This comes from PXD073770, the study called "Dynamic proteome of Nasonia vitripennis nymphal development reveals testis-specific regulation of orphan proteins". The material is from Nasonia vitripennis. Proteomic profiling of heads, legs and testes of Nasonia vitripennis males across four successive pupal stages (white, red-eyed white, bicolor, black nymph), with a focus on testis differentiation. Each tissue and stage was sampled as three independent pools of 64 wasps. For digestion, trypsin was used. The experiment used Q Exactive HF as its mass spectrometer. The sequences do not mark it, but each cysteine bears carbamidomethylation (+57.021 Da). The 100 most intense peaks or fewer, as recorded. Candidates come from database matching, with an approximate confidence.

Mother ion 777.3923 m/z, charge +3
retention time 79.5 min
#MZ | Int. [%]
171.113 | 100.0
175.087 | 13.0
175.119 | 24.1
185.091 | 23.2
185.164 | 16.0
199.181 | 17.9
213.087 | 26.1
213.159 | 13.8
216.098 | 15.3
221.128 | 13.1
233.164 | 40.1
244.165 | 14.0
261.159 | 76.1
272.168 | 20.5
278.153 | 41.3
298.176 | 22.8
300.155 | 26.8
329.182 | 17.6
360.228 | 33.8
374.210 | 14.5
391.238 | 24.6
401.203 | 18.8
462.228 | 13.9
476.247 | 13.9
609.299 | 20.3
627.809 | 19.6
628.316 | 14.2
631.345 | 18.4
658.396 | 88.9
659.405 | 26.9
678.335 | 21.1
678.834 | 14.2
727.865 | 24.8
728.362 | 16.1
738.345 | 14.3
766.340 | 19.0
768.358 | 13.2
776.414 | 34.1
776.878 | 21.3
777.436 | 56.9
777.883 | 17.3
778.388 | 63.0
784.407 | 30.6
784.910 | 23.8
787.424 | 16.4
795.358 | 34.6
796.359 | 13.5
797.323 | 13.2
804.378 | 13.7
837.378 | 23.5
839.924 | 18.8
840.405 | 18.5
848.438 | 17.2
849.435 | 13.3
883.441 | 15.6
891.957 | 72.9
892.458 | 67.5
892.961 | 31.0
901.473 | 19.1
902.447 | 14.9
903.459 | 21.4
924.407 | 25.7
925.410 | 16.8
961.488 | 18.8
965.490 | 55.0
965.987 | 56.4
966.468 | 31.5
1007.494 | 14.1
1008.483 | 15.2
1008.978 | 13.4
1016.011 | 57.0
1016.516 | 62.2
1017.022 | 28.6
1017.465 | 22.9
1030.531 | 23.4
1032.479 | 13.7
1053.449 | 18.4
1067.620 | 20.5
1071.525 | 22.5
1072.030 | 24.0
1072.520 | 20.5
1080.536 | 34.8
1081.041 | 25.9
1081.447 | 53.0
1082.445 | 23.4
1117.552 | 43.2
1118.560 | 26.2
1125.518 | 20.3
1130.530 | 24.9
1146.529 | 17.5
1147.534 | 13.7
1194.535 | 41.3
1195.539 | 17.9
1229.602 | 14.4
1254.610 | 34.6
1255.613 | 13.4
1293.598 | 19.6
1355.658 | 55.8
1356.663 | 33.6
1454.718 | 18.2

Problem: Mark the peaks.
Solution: 278.153 y2 +MK, 391.238 y3 +I, 658.396 y6 +PGL, 901.473 y8 +NE, 1030.531 y9 +E, 1117.552 y10 +S, 1254.610 y11 +H, 627.809 y11^2+, 1355.658 y12 +T, 678.335 y12^2+, 1454.718 y13 +V, 727.865 y13^2+, 784.407 y14^2+ +L, 848.438 y15^2+ +Q, 891.957 y16^2+ +S, 965.490 y17^2+ +F, 1016.011 y18^2+ +T, 1080.536 y19^2+ +E, 171.113 b2 +GL, 300.155 b3 +E, 401.203 b4 +T, 374.210 y3-17, 839.924 y15-17^2+, 883.441 y16-17^2+, 1007.494 y18-17^2+, 1071.525 y19-18^2+, 185.164 internal LV-28, 213.159 internal LV, 216.098 internal SQ, 329.182 internal SQL, 476.247 internal FSQL, 628.316 y11^2+ isotope, 659.405 y6 isotope, 678.834 y12^2+ isotope, 728.362 y13^2+ isotope, 784.910 y14^2+ isotope, 892.458 y16^2+ isotope, 892.961 y16^2+ 2nd isotope, 965.987 y17^2+ isotope, 1016.516 y18^2+ isotope, 1017.022 y18^2+ 2nd isotope, 1072.030 y19-18^2+ isotope, 1081.041 y19^2+ isotope, 1118.560 y10 isotope, 1255.613 y11 isotope, 1356.663 y12 isotope

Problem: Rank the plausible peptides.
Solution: GLETFSQLVTHSENEPGLIMK (near certain)

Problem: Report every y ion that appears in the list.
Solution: y2, y3, y6, y8, y9, y10, y11, y12, y13, y14, y15, y16, y17, y18 and y19.